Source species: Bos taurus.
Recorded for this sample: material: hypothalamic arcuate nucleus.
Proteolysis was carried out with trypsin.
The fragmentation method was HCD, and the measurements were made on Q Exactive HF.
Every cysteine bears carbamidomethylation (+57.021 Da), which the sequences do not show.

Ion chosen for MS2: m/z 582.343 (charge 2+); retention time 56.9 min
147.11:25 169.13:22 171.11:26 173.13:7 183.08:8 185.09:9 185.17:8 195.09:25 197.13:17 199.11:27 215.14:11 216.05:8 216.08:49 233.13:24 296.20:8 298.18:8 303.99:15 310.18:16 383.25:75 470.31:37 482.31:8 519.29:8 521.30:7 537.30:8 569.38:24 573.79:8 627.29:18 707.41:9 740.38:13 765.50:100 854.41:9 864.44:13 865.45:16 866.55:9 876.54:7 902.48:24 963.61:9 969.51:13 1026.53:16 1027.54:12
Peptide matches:
1) EAPTPVVPVVR - firm, 99%
PTMs: none
Elemental formula: C53H90N14O15
Calculated monoisotopic mass: 1162.6710 Da
Share of listed intensity explained: 38%
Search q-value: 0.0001
Protein: Ubiquitin carboxyl-terminal hydrolase 39 (USP39, A6QQX8)
Precursor neutral mass: 1162.671 Da
Peak labels: b2-H2O = 183.08, internal PVV = 296.20, internal TPV = 298.18, y7++ = 383.25, y4 = 470.31, y9++ = 482.31, y5 = 569.38, y7 = 765.50, y8 = 866.55, y9 = 963.61
Probably co-isolated: HGFDVALNYK (2+, m/z 582.30): y1 = 147.11, b2 = 195.09, y2 = 310.18, y4 = 537.30, b6 = 627.29, y6 = 707.41, b7 = 740.38, y8 = 969.51, y9 = 1026.53